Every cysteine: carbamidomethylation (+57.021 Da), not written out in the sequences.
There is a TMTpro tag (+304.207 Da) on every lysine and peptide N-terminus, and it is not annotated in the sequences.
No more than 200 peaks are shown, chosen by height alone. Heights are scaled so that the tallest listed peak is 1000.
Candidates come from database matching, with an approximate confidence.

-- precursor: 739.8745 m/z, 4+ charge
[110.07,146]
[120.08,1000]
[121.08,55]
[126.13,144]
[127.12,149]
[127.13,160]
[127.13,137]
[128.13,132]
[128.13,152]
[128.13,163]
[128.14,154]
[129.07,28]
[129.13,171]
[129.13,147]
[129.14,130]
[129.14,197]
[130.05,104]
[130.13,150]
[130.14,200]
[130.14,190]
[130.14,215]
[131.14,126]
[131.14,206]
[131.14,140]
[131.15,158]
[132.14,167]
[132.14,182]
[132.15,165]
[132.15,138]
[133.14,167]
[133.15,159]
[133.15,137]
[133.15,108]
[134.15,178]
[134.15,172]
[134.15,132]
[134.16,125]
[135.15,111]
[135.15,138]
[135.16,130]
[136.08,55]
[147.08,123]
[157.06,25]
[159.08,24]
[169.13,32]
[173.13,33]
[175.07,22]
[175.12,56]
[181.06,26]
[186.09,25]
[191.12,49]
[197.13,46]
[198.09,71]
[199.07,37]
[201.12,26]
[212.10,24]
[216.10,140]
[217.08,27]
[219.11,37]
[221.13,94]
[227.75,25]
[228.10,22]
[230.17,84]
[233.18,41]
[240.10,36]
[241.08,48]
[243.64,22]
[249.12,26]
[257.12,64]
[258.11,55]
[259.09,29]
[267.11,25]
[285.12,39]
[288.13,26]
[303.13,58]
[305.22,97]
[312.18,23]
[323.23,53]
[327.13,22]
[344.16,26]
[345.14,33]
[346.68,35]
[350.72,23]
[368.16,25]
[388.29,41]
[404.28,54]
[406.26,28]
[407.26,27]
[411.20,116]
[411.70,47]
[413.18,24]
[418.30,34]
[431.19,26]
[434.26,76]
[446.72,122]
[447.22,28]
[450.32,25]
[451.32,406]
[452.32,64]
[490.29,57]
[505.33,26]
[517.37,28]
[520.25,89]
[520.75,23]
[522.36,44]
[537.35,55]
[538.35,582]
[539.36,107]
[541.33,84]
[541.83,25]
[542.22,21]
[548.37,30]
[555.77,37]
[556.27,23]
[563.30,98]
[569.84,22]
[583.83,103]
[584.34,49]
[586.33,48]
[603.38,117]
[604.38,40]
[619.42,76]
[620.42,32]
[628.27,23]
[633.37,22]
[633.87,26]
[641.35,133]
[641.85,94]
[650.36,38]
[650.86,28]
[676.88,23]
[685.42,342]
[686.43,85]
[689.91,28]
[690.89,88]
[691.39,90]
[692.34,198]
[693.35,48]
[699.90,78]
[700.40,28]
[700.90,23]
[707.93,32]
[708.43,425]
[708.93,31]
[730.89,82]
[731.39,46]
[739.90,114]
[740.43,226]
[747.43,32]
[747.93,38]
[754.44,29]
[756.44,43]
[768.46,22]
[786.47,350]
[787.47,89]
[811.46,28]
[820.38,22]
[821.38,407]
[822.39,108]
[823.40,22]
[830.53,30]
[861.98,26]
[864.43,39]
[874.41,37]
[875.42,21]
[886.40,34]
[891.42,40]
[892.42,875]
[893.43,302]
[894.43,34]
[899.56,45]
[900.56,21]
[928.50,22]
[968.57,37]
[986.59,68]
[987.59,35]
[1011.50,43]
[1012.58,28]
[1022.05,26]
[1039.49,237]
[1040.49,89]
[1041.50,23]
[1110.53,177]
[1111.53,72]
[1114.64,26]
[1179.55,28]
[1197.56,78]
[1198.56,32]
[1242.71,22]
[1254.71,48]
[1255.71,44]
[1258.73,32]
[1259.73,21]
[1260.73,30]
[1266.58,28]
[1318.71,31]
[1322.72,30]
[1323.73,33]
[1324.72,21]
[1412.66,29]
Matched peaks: 120.08 (imm F) | 121.08 (imm F isotope) | 126.13 (reporter ion) | 127.12 (reporter ion) | 127.13 (reporter ion) | 127.13 (reporter ion) | 128.13 (reporter ion) | 128.13 (reporter ion) | 128.13 (reporter ion) | 128.14 (reporter ion) | 129.07 (internal-GA) | 129.13 (reporter ion) | 129.13 (reporter ion) | 129.14 (reporter ion) | 129.14 (reporter ion) | 130.13 (reporter ion) | 130.14 (reporter ion) | 130.14 (reporter ion) | 130.14 (reporter ion) | 131.14 (reporter ion) | 131.14 (reporter ion) | 131.14 (reporter ion) | 131.15 (reporter ion) | 132.14 (reporter ion) | 132.14 (reporter ion) | 132.15 (reporter ion) | 132.15 (reporter ion) | 133.14 (reporter ion) | 133.15 (reporter ion) | 133.15 (reporter ion) | 133.15 (reporter ion) | 134.15 (reporter ion) | 134.15 (reporter ion) | 134.15 (reporter ion) | 134.16 (reporter ion) | 135.15 (reporter ion) | 135.15 (reporter ion) | 135.16 (reporter ion) | 147.08 (internal-SS-CO) | 157.06 (internal-SS-H2O) | 159.08 (internal-AS) | 173.13 (internal-SL-CO) | 175.07 (internal-SS) | 186.09 (internal-QG) | 191.12 (internal-AF-CO) | 198.09 (internal-SQ-H2O) | 201.12 (internal-SL) | 216.10 (internal-SQ) | 219.11 (internal-AF) | 221.13 (internal-TF-CO) | 241.08 (internal-EE-H2O) | 249.12 (internal-TF) | 257.12 (internal-QGA) | 259.09 (internal-EE) | 285.12 (internal-SSQ-H2O) | 303.13 (internal-SSQ) | 305.22 (tag ion) | 344.16 (internal-SQGA) | 406.26 (a1) | 431.19 (internal-QSSQ) | 434.26 (b1) | 451.32 (y1) | 452.32 (y1 isotope) | 538.35 (y2) | 539.36 (y2 isotope) | 563.30 (b2) | 676.88 (y10-H2O^2+) | 685.42 (y3) | 686.43 (y3 isotope) | 692.34 (b3) | 693.35 (b3 isotope) | 768.46 (y4-H2O) | 786.47 (y4) | 787.47 (y4 isotope) | 821.38 (b4) | 822.39 (b4 isotope) | 864.43 (a5) | 874.41 (b5-H2O) | 875.42 (b5-H2O isotope) | 892.42 (b5) | 893.43 (b5 isotope) | 894.43 (b5 2nd isotope) | 899.56 (y5) | 900.56 (y5 isotope) | 968.57 (y6-H2O) | 986.59 (y6) | 987.59 (y6 isotope) | 1011.50 (a6) | 1039.49 (b6) | 1040.49 (b6 isotope) | 1041.50 (b6 2nd isotope) | 1110.53 (b7) | 1111.53 (b7 isotope) | 1114.64 (y7) | 1179.55 (b8-H2O) | 1197.56 (b8) | 1198.56 (b8 isotope) | 1242.71 (y9) | 1266.58 (b9-H2O) | 1412.66 (b10)
Suggested sequence: EEEEAFASSQSSQGAQSLTFSK
Reliability: 0.99
Calculated monoisotopic mass: 2955.4595 Da; Error: +3.2 ppm; Bonds covered: 17 of 21; Stretches of unproven order: S9-Q10, S11-Q13, G14-A15

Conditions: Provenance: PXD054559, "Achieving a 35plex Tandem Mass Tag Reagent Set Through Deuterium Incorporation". The sample was prepared from Homo sapiens. Digestion was done with trypsin. These are HCD spectra.